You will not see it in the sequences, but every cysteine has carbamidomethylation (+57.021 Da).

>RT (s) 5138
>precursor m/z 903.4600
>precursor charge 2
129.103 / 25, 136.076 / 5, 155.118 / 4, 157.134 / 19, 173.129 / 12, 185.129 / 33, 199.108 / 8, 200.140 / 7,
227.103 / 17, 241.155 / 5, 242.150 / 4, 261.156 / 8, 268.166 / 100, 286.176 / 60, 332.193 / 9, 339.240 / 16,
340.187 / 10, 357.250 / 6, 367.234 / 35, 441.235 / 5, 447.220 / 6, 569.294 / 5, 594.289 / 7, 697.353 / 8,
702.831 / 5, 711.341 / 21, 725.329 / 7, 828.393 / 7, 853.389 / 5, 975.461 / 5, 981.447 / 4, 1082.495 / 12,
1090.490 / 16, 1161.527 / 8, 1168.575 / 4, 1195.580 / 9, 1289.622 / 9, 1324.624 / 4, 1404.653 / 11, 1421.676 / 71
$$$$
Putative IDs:
#1 ALTVPELTQQMFDAKN (confidence 99%)
PTMs: none | Monoisotopic mass: 1804.9029 Da | Precursor error: +1.4 ppm | Share of listed intensity explained: 79% | Bonds covered: 13 of 15
Fragment assignments: 261.156 -> y2 +KN | 332.193 -> y3 +A | 447.220 -> y4 +D | 594.289 -> y5 +F | 725.329 -> y6 +M | 853.389 -> y7 +Q | 981.447 -> y8 +Q | 1082.495 -> y9 +T | 1195.580 -> y10 +L | 1324.624 -> y11 +E | 1421.676 -> y12 +P | 711.341 -> y12 2+ | 185.129 -> b2 +AL | 286.176 -> b3 +T | 1404.653 -> y12-NH3 | 702.831 -> y12-NH3 2+ | 268.166 -> b3-H2O | 367.234 -> b4-H2O | 157.134 -> a2 | 199.108 -> PE-CO internal | 200.140 -> AK internal | 227.103 -> PE internal | 340.187 -> PEL internal | 441.235 -> PELT internal | 569.294 -> PELTQ internal | 697.353 -> PELTQQ internal

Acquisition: Taxonomy: Homo sapiens. Conditions of this sample: material: bladder tissue; method: LC-MS/MS, Q Exactive HF. For these spectra the fragmentation method was HCD.